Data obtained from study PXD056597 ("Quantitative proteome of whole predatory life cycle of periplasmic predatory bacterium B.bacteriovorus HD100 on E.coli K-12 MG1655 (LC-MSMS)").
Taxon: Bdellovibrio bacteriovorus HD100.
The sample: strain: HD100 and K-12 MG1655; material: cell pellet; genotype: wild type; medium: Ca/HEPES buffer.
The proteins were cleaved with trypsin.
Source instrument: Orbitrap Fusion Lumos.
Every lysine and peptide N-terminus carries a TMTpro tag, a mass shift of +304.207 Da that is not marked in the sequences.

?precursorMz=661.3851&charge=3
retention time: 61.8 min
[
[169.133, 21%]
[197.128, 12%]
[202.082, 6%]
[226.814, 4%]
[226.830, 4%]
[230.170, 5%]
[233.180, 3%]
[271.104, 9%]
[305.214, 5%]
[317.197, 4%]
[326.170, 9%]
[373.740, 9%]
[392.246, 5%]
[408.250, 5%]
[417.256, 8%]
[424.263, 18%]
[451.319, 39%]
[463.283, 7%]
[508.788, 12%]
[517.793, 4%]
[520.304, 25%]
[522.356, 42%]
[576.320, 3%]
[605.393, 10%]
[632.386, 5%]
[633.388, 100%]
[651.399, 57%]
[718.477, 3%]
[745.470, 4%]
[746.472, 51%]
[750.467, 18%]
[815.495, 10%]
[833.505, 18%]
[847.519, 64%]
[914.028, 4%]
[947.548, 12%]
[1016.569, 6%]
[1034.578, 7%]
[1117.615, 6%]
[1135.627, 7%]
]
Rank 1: SAGLLSNSTPVEAK
How sure: 0.99
Modifications: only the fixed ones
Formula: C74[13C]14H150N18[15N]4O28
Mass error: -0.3 ppm
Backbone bonds with an ion: 13 of 13
Organism: Bdellovibrio bacteriovorus
Fragment annotation: {"169.133": "internal PV-CO", "197.128": "internal PV", "202.082": "internal SN", "305.214": "cleaved tag", "317.197": "y3-H2O(2+)", "326.170": "internal PVE", "392.246": "b1", "424.263": "y5(2+)", "451.319": "y1", "463.283": "b2", "520.304": "b3", "522.356": "y2", "605.393": "a4", "633.388": "b4", "651.399": "y3", "718.477": "a5", "746.472": "b5", "750.467": "y4", "815.495": "b6-H2O", "833.505": "b6", "847.519": "y5", "947.548": "b7", "1016.569": "b8-H2O", "1034.578": "b8", "1117.615": "b9-H2O", "1135.627": "b9"}